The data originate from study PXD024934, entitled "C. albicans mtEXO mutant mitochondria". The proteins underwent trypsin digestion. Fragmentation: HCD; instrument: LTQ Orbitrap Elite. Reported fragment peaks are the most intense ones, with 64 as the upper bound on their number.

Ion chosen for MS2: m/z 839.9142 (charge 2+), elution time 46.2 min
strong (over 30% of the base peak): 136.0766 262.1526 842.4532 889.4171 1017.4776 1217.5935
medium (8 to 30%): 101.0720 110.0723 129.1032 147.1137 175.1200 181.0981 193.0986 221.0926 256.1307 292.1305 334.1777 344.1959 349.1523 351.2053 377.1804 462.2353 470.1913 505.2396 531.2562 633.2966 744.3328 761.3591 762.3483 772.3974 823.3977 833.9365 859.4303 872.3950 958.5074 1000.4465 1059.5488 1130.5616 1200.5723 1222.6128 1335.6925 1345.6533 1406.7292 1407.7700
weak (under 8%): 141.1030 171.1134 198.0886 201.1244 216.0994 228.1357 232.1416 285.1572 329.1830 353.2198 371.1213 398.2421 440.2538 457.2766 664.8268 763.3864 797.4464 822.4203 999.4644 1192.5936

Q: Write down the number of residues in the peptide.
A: Peptide length = 14 residues.

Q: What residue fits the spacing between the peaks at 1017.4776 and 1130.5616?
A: Spacing 113.0840 -> leucine or isoleucine (L/I), residue mass 113.0841.

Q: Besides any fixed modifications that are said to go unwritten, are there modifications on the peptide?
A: None to report.

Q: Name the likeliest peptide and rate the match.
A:
- LGYQSIQQQQQDSR - 0.99

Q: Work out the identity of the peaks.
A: 136.0766 [immonium Y]; 1017.4776 [y8]; 1217.5935 [y10]; 262.1526 [y2]; 889.4171 [y7]; 1130.5616 [y9]; 101.0720 [immonium Q]; 292.1305 [int YQ]; 175.1200 [y1]; 633.2966 [y5]; 761.3591 [y6]; 1000.4465 [y8-NH3]; 505.2396 [y4]; 772.3974 [b7-H2O]; 377.1804 [y3]; 334.1777 [b3]; 872.3950 [y7-NH3]; 1200.5723 [y10-NH3]; 193.0986 [int GY-CO]; 462.2353 [b4]; 349.1523 [int GYQ]; 221.0926 [int GY]; 744.3328 [y6-NH3]; 1345.6533 [y11]; 531.2562 [b5-H2O]; 198.0886 [int QS-H2O]; 999.4644 [y8-H2O]; 201.1244 [int SI]; 171.1134 [b2]; 329.1830 [int QSI]; 216.0994 [int QS]

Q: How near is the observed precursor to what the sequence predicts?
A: Calculated m/z: 839.9108; error: +4.0 ppm.

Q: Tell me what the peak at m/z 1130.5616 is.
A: Ion: y9. m/z: 1130.5616. Corresponds to the last 9 residues (IQQQQQDSR), charge 1+.

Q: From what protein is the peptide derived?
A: non-specific serine/threonine protein kinase (FOB64_001027, A0A8H6C344), residues 390 to 403.